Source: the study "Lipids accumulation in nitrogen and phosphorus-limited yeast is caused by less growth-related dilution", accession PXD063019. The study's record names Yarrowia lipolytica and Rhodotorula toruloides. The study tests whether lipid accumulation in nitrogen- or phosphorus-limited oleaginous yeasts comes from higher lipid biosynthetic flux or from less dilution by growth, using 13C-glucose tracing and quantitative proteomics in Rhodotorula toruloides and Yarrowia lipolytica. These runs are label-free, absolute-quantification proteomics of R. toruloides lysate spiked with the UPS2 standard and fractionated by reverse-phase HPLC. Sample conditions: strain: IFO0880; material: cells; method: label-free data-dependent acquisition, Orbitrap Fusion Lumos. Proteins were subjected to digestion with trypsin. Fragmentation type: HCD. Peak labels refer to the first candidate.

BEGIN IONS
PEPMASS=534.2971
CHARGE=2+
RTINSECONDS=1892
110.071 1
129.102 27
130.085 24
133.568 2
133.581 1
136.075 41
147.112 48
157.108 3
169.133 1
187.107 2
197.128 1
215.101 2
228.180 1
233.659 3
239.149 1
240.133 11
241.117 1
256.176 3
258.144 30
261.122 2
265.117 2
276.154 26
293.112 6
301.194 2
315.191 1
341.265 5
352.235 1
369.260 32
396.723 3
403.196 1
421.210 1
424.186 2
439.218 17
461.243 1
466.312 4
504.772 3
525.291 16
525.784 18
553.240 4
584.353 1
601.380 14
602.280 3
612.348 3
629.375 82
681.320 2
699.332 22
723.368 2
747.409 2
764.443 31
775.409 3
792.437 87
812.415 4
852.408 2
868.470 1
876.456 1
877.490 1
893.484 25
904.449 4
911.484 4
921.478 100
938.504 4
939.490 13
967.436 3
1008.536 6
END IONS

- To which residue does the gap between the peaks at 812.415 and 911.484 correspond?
  Gap: 99.069 | Match: valine (V) | Residue mass: 99.068

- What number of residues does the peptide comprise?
  8 residues.

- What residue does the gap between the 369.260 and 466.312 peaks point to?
  Taking the difference yields 97.052, in agreement with proline (P), residue mass 97.053.

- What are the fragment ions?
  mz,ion
921.478,b(7)
792.437,b(6)
629.375,b(5)
147.112,y(1)
136.075,immonium Y
369.260,b(3)
764.443,a(6)
258.144,y(2)-H2O
129.102,y(1)-H2O
276.154,y(2)
893.484,a(7)
130.085,y(1)-NH3
699.332,y(5)
525.784,parent-NH3(2+)
439.218,y(3)
525.291,parent-H2O(2+)
601.380,a(5)
293.112,internal YE
341.265,a(3)
911.484,y(7)
812.415,y(6)
466.312,b(4)
904.449,b(7)-NH3
602.280,y(4)
775.409,b(6)-NH3
233.659,b(4)(2+)
612.348,b(5)-NH3
396.723,b(6)(2+)
256.176,b(2)
265.117,internal YE-CO
424.186,internal PYY
261.122,internal PY
681.320,y(5)-H2O
461.243,b(7)(2+)
228.180,a(2)
352.235,b(3)-NH3
239.149,b(2)-NH3
315.191,b(5)(2+)
421.210,y(3)-H2O

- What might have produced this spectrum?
  RVLPYYEK
Confidence in the match: 99%